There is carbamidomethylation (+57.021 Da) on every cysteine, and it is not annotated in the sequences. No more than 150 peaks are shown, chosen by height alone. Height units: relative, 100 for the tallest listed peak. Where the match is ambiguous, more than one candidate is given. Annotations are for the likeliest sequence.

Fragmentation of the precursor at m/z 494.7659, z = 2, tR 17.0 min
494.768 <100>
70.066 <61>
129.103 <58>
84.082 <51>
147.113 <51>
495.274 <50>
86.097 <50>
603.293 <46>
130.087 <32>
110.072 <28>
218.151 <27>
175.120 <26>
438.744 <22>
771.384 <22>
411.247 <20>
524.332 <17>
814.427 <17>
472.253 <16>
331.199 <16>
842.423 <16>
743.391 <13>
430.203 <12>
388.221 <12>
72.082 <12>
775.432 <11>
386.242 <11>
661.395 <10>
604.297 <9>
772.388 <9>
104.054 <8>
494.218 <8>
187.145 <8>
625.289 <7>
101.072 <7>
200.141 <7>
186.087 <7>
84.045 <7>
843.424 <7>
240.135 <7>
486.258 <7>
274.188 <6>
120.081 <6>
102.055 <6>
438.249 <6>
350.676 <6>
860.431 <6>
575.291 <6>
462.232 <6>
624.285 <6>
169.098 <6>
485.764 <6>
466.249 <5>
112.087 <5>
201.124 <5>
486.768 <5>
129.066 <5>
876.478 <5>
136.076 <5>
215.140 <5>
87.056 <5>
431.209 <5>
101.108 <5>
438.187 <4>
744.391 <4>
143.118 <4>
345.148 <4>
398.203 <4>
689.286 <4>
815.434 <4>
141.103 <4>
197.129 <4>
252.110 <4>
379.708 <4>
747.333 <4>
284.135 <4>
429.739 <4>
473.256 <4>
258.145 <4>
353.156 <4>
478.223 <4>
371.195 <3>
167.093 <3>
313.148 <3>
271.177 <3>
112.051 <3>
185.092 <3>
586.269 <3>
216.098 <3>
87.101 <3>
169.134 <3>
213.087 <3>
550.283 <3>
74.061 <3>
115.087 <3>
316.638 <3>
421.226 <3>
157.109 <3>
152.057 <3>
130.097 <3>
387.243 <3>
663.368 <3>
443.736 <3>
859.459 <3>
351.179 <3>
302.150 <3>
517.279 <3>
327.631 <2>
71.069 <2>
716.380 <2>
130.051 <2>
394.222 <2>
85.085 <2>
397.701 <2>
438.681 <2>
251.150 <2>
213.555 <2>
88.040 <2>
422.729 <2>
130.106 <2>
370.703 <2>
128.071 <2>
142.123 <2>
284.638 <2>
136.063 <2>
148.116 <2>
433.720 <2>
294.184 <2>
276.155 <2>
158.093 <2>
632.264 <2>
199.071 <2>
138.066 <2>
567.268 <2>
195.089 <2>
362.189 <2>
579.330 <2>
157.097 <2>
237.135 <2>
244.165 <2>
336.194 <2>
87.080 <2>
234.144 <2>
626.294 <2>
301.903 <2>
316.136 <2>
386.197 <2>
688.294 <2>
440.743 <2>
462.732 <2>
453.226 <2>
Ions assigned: 494.77 (parent^2), 70.07 (imm. P), 129.10 (y1-18), 84.08 (imm. K-17), 147.11 (y1), 495.27 (parent^2 M+1), 603.29 (b5), 130.09 (y1-17), 218.15 (y2), 771.38 (b7), 814.43 (a8), 472.25 (b4), 842.42 (b8), 743.39 (a7), 72.08 (imm. V), 386.24 (y4), 604.30 (b5 M+1), 772.39 (b7 M+1), 104.05 (imm. M), 200.14 (y2-18), 84.05 (imm. E-18), 843.42 (b8 M+1), 240.14 (int PAA), 486.26 (parent-17^2), 102.06 (imm. E), 350.68 (b6^2), 485.76 (parent-18^2), 112.09 (imm. R-17), 201.12 (y2-17), 101.11 (imm. K), 744.39 (a7 M+1), 815.43 (a8 M+1), 473.26 (b4 M+1), 271.18 (y3-18), 586.27 (b5-17), 387.24 (y4 M+1), 351.18 (b6^2 M+1), 302.15 (b5^2), 517.28 (y5), 71.07 (imm. P M+1), 85.09 (imm. K-17 M+1), 148.12 (y1 M+1), 386.20 (b7^2)
Candidate peptides:
#1 RVSEMPAAK - strong, 95%
PTMs: none | Chemical formula: C41H73N13O13S | Error: +0.1 ppm | Share of listed intensity explained: 56% | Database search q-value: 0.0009 | Protein: General transcription factor IIF subunit 1 (GTF2F1, P35269) | Location: 413-421 | Residues whose order the peaks leave open: R1-E4

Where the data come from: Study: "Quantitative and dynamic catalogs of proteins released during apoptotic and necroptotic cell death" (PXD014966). In terms of species, the sample is from Homo sapiens. Conditions of this sample: time: 7 h; method: label-free. Protease for the digest: trypsin. Peptide fragmentation: HCD.